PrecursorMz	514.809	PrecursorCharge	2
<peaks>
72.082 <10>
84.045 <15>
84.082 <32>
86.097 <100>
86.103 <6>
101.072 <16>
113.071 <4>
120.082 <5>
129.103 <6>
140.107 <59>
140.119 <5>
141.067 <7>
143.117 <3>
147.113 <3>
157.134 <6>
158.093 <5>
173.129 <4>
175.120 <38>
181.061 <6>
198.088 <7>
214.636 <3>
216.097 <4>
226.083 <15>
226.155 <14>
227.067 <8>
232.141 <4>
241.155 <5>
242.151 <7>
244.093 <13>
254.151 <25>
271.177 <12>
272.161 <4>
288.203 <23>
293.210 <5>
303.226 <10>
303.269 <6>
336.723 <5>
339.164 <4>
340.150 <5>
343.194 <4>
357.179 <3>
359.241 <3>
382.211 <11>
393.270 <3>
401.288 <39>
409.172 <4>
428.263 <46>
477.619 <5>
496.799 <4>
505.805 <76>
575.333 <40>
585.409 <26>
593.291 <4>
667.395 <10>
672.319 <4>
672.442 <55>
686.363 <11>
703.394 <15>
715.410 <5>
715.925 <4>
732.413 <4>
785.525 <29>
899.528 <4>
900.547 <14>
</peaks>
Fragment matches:
175.12,y_1
288.20,y_2
401.29,y_3
585.41,y_4
293.21,y_4++
672.44,y_5
336.72,y_5++
785.53,y_6
393.27,y_6++
900.55,y_7
244.09,b_2
357.18,b_3
158.09,y_1-NH3
271.18,y_2-NH3
226.08,b_2-H2O
227.07,b_2-NH3
339.16,b_3-H2O
340.15,b_3-NH3
101.07,a_1
216.10,a_2
505.81,parent-H2O++
254.15,int. SK(prop)-H2O
272.16,int. SK(prop)
84.05,imm(Q-NH3)
86.10,imm(L/I)
Ranked matches:
1) QDLSK(prop)ILR	90%
Monoisotopic mass: 1027.6026 Da; Backbone bonds with an ion: 7 of 7; Organism: Homo sapiens; Precursor neutral mass: 1027.603 Da

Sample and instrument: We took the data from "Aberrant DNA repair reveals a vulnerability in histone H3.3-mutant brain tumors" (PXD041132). Sample from Homo sapiens. Sample conditions: strain: U2OS; material: cells (histone gel bands from total extract). Peptides were generated by digestion with trypsin. Fragmentation by HCD; spectra measured on Q Exactive HF.